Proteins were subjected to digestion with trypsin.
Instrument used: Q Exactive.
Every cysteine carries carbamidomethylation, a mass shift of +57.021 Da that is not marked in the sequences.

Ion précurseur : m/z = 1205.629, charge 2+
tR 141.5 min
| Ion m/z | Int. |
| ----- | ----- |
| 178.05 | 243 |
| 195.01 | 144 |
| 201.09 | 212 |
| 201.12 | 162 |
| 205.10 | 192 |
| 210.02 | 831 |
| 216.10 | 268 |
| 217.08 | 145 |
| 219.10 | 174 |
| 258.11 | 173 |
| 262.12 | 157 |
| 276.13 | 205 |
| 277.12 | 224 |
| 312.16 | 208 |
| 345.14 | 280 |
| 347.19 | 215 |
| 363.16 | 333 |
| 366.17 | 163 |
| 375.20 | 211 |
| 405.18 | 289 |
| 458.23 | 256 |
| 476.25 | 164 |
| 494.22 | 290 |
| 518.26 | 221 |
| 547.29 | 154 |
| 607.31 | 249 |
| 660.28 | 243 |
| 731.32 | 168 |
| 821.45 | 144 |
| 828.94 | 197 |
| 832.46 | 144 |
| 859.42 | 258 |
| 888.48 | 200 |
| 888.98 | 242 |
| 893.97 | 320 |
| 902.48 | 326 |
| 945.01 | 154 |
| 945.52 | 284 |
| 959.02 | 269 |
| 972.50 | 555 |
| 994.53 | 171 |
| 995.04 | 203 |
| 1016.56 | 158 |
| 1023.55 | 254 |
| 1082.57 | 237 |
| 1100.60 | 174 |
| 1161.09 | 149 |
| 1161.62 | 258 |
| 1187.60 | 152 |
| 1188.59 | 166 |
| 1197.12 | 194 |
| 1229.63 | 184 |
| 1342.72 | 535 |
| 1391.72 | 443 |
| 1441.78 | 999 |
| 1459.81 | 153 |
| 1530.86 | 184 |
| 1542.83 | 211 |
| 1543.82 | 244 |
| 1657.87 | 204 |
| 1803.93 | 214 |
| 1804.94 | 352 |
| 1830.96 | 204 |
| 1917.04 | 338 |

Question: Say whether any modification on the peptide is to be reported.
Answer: No, none.

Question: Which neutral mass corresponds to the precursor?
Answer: Evaluating 2 × (m/z − 1.00728) gives 2409.243 Da.

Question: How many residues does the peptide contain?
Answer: Residue count: 22.

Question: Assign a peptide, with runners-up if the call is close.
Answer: ISEQSDAKLKEIVTNFLAGFEA
Posterior probability: 99%

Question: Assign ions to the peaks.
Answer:
201.09 → y2-H2O
201.12 → b2
205.10 → int(GF)
216.10 → int(QS)
217.08 → int(SE)
219.10 → y2
258.11 → int(EQ)
262.12 → int(NF)
276.13 → int(AGF)
277.12 → int(FE)
312.16 → b3-H2O
345.14 → int(SEQ)
363.16 → int(TNF)
366.17 → y3
375.20 → int(NFL)
405.18 → y4-H2O
458.23 → b4
476.25 → int(TNFL)
494.22 → y5
607.31 → y6
660.28 → b6
731.32 → b7
828.94 → b15++
859.42 → b8
893.97 → b16-NH3++
902.48 → b16++
959.02 → b17++
972.50 → b9
994.53 → b18++
1082.57 → b10-H2O
1100.60 → b10
1161.09 → b21++
1197.12 → precursor-NH3++
1229.63 → b11
1342.72 → b12
1441.78 → b13
1542.83 → b14
1543.82 → b14 isotope
1803.93 → b16
1804.94 → b16 isotope
1917.04 → b17

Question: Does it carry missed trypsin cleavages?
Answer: 2, on the C-terminal side of K8 and K10.

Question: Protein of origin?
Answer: ATP synthase F(1) complex subunit alpha, mitochondrial (ATP5F1A, P25705, Homo sapiens), residues 532 to 553.